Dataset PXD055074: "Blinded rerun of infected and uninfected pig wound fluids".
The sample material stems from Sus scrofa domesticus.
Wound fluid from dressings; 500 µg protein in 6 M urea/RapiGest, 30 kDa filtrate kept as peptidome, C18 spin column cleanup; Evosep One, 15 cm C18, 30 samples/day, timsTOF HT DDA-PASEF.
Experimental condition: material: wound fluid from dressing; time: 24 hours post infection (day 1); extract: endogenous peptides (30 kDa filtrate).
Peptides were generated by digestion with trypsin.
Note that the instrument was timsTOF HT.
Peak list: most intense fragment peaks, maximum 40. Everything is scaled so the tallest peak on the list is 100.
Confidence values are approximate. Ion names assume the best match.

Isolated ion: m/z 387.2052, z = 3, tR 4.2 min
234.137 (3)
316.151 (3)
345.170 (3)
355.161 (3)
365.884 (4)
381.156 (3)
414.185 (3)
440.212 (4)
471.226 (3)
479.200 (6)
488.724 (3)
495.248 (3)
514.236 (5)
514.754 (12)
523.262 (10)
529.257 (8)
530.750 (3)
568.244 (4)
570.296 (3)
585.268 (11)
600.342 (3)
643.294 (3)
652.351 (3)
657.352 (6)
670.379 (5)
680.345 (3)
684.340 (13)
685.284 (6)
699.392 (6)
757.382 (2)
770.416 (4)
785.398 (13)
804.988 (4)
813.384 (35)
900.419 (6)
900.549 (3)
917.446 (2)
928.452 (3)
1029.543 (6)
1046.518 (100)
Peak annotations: -
What it could be: not identified
Measured neutral mass: 1158.594 Da